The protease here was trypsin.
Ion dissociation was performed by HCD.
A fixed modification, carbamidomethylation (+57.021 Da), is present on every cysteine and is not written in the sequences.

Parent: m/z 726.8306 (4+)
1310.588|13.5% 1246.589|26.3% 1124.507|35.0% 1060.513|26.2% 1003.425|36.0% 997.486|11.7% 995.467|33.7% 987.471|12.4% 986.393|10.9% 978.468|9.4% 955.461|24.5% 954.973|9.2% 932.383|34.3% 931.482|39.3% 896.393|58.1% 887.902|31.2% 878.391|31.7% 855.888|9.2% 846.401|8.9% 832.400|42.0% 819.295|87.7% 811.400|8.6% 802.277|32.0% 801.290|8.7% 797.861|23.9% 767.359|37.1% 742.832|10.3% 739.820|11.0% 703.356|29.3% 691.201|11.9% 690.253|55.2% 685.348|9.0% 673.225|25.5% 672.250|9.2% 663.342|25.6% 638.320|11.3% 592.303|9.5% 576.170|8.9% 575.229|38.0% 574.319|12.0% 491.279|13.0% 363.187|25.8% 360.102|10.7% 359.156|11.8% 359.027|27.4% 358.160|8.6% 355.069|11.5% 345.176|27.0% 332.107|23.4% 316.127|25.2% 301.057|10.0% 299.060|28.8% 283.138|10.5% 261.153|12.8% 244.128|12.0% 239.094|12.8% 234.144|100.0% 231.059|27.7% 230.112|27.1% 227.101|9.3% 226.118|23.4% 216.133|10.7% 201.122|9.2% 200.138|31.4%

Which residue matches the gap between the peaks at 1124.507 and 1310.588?
The gap is 186.081, which matches tryptophan (W), residue mass 186.079.

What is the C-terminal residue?
K = lysine.

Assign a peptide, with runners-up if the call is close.
KDDTDDEIAKYDGKWEVEEM(ox)KESK
Posterior probability: 99%
Other possibilities: none close

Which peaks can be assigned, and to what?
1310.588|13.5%[y10] 1246.589|26.3%[y10-CH4SO] 1124.507|35.0%[y9] 1060.513|26.2%[y9-CH4SO] 1003.425|36.0%[b9] 997.486|11.7%[unassigned] 995.467|33.7%[y8] 987.471|12.4%[unassigned] 986.393|10.9%[b9-NH3] 978.468|9.4%[unassigned] 955.461|24.5%[unassigned] 954.973|9.2%[unassigned] 932.383|34.3%[b8] 931.482|39.3%[unassigned] 896.393|58.1%[y7] 887.902|31.2%[unassigned] 878.391|31.7%[y7-H2O] 855.888|9.2%[unassigned] 846.401|8.9%[unassigned] 832.400|42.0%[y7-CH4SO] 819.295|87.7%[b7] 811.400|8.6%[unassigned] 802.277|32.0%[b7-NH3] 801.290|8.7%[b7-H2O] 797.861|23.9%[b14^2] 767.359|37.1%[y6] 742.832|10.3%[unassigned] 739.820|11.0%[unassigned] 703.356|29.3%[y6-CH4SO] 691.201|11.9%[unassigned] 690.253|55.2%[b6] 685.348|9.0%[unassigned] 673.225|25.5%[b6-NH3] 672.250|9.2%[b6-H2O] 663.342|25.6%[unassigned] 638.320|11.3%[y5] 592.303|9.5%[unassigned] 576.170|8.9%[unassigned] 575.229|38.0%[b5] 574.319|12.0%[y5-CH4SO] 491.279|13.0%[y4] 363.187|25.8%[y3] 360.102|10.7%[internal DDE] 359.156|11.8%[b3] 359.027|27.4%[unassigned] 358.160|8.6%[internal DEI] 355.069|11.5%[unassigned] 345.176|27.0%[y3-H2O] 332.107|23.4%[internal DDT] 316.127|25.2%[internal WE] 301.057|10.0%[unassigned] 299.060|28.8%[unassigned] 283.138|10.5%[unassigned] 261.153|12.8%[unassigned] 244.128|12.0%[b2] 239.094|12.8%[unassigned] 234.144|100.0%[y2] 231.059|27.7%[internal DD] 230.112|27.1%[unassigned] 227.101|9.3%[b2-NH3] 226.118|23.4%[b2-H2O] 216.133|10.7%[a2] 201.122|9.2%[unassigned] 200.138|31.4%[internal AK]